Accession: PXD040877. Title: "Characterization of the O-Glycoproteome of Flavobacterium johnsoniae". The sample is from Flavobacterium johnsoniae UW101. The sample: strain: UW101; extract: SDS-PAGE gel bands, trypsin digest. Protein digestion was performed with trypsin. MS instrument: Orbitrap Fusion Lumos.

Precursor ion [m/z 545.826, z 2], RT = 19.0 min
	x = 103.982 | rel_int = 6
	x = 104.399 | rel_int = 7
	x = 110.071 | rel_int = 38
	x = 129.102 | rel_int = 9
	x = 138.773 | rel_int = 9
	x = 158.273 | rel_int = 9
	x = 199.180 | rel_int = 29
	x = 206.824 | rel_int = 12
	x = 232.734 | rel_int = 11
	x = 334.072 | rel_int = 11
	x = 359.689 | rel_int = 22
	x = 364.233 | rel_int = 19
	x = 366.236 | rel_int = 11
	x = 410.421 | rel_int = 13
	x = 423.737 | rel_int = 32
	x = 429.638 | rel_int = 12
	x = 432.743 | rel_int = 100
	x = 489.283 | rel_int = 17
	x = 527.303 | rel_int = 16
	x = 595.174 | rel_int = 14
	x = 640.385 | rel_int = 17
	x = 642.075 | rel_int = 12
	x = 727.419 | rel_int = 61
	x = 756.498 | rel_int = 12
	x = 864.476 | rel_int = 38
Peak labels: 527.303 y4+; 640.385 y5+ +L; 727.419 y6+ +S; 864.476 y7+ +H; 432.743 y7++; 489.283 y8++ +I; 364.233 b3+ +IIH; 129.102 y1-H2O+; 423.737 y7-H2O++; 199.180 a2+; 110.071 H immonium
Best match: IIHSLSHRK
ID confidence: very high
Calculated monoisotopic mass: 1089.6407 Da; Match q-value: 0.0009; Protein: Transcriptional regulator (Fjoh_1848, A5FIU0); Taxon: Flavobacterium johnsoniae